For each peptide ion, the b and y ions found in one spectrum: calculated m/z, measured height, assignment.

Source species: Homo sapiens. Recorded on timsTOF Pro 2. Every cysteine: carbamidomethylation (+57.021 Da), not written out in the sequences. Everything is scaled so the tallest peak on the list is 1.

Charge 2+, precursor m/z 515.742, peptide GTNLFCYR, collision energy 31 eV
498.213[0.15] y3
645.281[1.00] y4
758.365[0.30] y5
856.366[0.25] b7
872.408[0.14] y6

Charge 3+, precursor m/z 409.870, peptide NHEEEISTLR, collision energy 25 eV
252.109[0.19] b2
288.203[0.21] y2
381.152[0.36] b3
389.251[0.27] y3
476.283[1.00] y4
510.194[0.30] b4
589.367[0.33] y5
639.237[0.51] b5
718.409[0.13] y6
752.321[0.43] b6

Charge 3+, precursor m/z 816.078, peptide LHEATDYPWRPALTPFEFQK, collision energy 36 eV
251.150[0.33] b2
380.193[0.20] b3
451.230[0.43] b4
551.282[0.57] y4
552.278[0.30] b5
635.304[0.40] b10++
667.305[0.29] b6
775.891[0.11] b13++
795.404[0.21] y6
808.933[0.29] y13++
830.368[0.33] b7
890.464[0.35] y14++
896.451[0.11] y7
947.978[0.33] y15++
948.476[1.00] b16++
998.502[0.36] y16++
1012.997[0.30] b17++
1034.020[0.70] y17++
1086.531[0.43] b18++
1098.542[0.47] y18++
1177.625[0.21] y10

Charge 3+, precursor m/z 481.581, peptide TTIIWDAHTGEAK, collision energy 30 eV
218.150[0.30] y2
404.214[0.36] y4
505.262[0.59] y5
507.736[0.39] y9++
564.278[0.59] y10++
642.321[0.40] y6
671.344[0.74] y12++
713.358[1.00] y7
828.385[0.50] y8
1014.464[0.19] y9
1127.548[0.07] y10

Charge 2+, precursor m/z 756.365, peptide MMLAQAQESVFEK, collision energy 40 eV
263.088[0.93] b2
376.172[0.48] b3
423.224[0.26] y3
447.209[0.36] b4
522.292[0.35] y4
575.268[0.39] b5
609.324[0.76] y5
646.305[0.26] b6
738.367[0.52] y6
774.364[0.26] b7
866.425[0.40] y7
937.463[0.71] y8
990.438[0.37] b9
1065.521[0.64] y9
1136.558[1.00] y10
1249.642[0.43] y11
1365.618[0.14] b12
1380.683[0.18] y12

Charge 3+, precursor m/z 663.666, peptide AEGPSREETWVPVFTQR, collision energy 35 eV
152.092[0.03] y2++
374.211[0.07] y6++
404.225[0.29] y3
551.294[0.48] y4
572.257[0.43] b10++
621.791[0.56] b11++
650.362[0.22] y5
670.318[0.23] b12++
747.415[1.00] y6
817.918[0.34] y13++
846.483[0.20] y7
856.380[0.13] b8
894.955[0.06] y15++
957.427[0.30] b9
1143.506[0.17] b10
1242.575[0.13] b11

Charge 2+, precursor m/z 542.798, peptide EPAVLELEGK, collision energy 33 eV
204.134[0.35] y2
333.177[0.27] y3
446.261[0.40] y4
575.304[0.49] y5
688.388[1.00] y6
787.456[0.24] y7
858.493[0.42] y8
955.546[0.20] y9

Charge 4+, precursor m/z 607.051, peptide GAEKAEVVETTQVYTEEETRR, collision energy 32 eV
542.257[1.00] y8++
561.310[0.36] y4
586.283[0.42] b6
655.820[0.40] y10++
685.352[0.44] b7
690.353[0.65] y5
706.344[0.59] y11++
756.868[0.51] y12++
784.420[0.42] b8
821.389[0.52] y13++
870.924[0.30] y14++

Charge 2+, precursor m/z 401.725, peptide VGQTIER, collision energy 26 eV
304.162[0.20] y2
417.246[0.24] y3
518.293[0.22] y4
628.330[0.28] b6
646.352[0.23] y5
703.373[1.00] y6

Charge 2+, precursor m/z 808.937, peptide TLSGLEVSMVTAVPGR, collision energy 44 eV
329.193[0.16] y3
359.193[0.18] b4
428.262[0.15] y4
472.277[0.13] b5
499.299[0.47] y5
600.346[0.41] y6
601.319[0.19] b6
699.415[0.54] y7
700.388[0.10] b7
787.420[0.08] b8
830.455[0.12] y8
917.487[1.00] y9
918.460[0.15] b9
1016.556[0.26] y10
1017.529[0.12] b10
1145.598[0.17] y11
1189.613[0.13] b12
1258.682[0.10] y12
1288.682[0.13] b13
1315.704[0.13] y13
1402.736[0.12] y14

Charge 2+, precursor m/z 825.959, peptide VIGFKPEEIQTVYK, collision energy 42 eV
213.160[0.87] b2
270.181[0.80] b3
310.176[0.73] y2
409.245[0.65] y3
417.250[0.78] b4
510.292[0.53] y4
545.345[0.49] b5
638.351[0.38] y5
642.397[0.43] b6
751.435[0.25] y6
771.440[0.42] b7
880.477[0.60] y7
900.483[0.60] b8
1013.567[0.24] b9
1106.573[1.00] y9
1141.625[0.26] b10
1234.668[0.42] y10
1341.741[0.08] b12
1504.805[0.19] b13

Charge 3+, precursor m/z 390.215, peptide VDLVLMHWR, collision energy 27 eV
328.187[1.00] b3
371.694[0.97] y5++
421.229[0.24] y6++
477.771[0.09] y7++
498.257[0.70] y3
629.298[0.73] y4
742.382[0.49] y5
841.450[0.69] y6

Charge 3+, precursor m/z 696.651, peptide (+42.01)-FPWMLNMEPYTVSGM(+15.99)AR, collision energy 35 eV
246.156[0.85] y2
473.218[0.48] b3
604.259[1.00] b4
636.313[0.80] y6
686.305[0.98] y12++
717.343[0.92] b5
808.367[0.87] y14++

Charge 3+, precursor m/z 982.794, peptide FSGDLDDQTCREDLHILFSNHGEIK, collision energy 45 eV
407.156[0.64] b4
446.261[0.69] y4
520.240[0.73] b5
635.267[0.40] b6
647.849[0.50] y11++
648.270[0.69] b11++
697.363[0.80] y6
704.391[0.64] y12++
750.294[0.27] b7
770.304[0.50] b13++
784.395[0.08] y7
895.376[0.73] b15++
904.476[1.00] y15++
931.463[0.36] y8
951.918[0.91] b16++
984.491[0.24] y16++
1008.460[0.61] b17++
1035.015[0.44] y17++
1044.547[0.67] y9
1081.994[0.63] b18++
1099.045[0.82] y18++
1125.510[0.60] b19++
1156.558[0.60] y19++
1157.631[0.70] y10
1270.614[0.72] y21++
1356.638[0.37] y23++
1400.154[0.38] y24++
1539.602[0.39] b13